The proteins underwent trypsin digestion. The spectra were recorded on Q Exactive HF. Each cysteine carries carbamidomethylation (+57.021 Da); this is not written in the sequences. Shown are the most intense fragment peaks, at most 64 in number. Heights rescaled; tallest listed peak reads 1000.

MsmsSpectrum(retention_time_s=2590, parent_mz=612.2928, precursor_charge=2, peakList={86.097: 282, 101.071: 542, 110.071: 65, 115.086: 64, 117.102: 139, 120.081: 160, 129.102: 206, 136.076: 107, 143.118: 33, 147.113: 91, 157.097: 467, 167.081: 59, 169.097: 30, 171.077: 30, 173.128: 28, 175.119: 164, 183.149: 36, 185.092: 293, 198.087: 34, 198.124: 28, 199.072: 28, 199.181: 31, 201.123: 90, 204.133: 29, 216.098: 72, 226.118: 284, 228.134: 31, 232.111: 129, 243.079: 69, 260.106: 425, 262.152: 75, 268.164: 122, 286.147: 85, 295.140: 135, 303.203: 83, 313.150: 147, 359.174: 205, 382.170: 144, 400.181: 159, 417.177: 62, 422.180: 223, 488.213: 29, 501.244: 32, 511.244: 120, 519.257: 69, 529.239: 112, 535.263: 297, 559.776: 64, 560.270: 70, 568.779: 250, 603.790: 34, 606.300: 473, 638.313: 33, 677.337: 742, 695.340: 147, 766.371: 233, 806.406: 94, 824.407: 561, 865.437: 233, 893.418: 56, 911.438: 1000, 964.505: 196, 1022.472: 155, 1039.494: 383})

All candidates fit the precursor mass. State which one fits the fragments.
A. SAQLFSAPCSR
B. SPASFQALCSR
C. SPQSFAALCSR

The answer is C. Matched fragment ions of the b and y series: 4 for A, 8 for B and 13 for C.

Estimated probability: 99%
Peak identities:
911.438 → y(8)
677.337 → y(6)
824.407 → y(7)
101.071 → Q immonium
606.300 → y(5)
157.097 → a(2)
1039.494 → y(9)
535.263 → y(4)
185.092 → b(2)
226.118 → internal PQ
86.097 → L/I immonium
568.779 → y(10)²⁺
422.180 → y(3)
175.119 → y(1)
120.081 → F immonium
400.181 → b(4)
1022.472 → y(9)-NH3
313.150 → b(3)
382.170 → b(4)-H2O
295.140 → b(3)-H2O
511.244 → y(9)-H2O²⁺
529.239 → b(5)-H2O
262.152 → y(2)
216.098 → internal QS
560.270 → y(10)-NH3²⁺
559.776 → y(10)-H2O²⁺
167.081 → b(2)-H2O
893.418 → y(8)-H2O
198.087 → internal QS-H2O
198.124 → internal PQ-CO
Likely also present: VCVVAGYGDVGK/2 at m/z 612.31, with y(1) 147.113, y(2) 204.133, b(2) 260.106, y(3) 303.203, b(3) 359.174, y(6) 638.313, y(8) 766.371, y(9) 865.437, y(10) 964.505